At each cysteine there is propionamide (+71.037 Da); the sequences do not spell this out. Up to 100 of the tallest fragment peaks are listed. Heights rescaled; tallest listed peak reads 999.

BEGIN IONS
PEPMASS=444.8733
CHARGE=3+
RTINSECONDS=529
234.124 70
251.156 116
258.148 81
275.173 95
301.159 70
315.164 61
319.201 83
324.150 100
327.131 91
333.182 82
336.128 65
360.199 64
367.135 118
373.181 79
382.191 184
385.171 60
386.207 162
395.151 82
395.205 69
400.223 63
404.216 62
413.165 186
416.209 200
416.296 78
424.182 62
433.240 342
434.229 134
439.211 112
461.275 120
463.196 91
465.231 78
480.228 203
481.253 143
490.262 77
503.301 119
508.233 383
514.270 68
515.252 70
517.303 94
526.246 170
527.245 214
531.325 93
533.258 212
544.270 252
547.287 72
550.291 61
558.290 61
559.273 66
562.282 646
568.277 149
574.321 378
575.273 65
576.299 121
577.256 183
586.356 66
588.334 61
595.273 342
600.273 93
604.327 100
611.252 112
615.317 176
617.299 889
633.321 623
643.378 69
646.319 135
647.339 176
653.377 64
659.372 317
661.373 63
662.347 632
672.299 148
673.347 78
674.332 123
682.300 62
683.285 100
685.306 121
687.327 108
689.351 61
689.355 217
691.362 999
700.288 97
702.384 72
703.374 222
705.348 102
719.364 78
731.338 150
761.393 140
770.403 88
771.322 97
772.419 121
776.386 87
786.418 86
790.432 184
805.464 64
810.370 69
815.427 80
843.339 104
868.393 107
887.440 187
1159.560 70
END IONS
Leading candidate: IHMGSCAENTAK
How sure: 99%
Formula: C53H89N17O19S2 | Monoisotopic mass: 1331.5962 Da | Precursor error: +1.4 ppm | Share of listed intensity explained: 23% | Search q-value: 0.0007 | Protein match: Acetyl-CoA acetyltransferase, mitochondrial (ACAT1, P24752) | Protein's organism: Homo sapiens | Order not shown by the fragments: I1-M3, T10-K12
Identified fragments:
319.201 → y3
382.191 → b3
416.209 → y4-17
433.240 → y4
439.211 → b4
508.233 → b5-18
526.246 → b5
544.270 → y5-18
562.282 → y5
615.317 → y6-18
633.321 → y6
672.299 → a6
700.288 → b6
771.322 → b7

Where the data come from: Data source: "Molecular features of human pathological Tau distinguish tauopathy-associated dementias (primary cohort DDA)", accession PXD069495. The sample is from Homo sapiens. Conditions of this sample: material: cerebral cortex; clinical group: chronic traumatic encephalopathy; extract: sarkosyl-insoluble fraction. Enzyme: trypsin. Acquired on timsTOF Pro.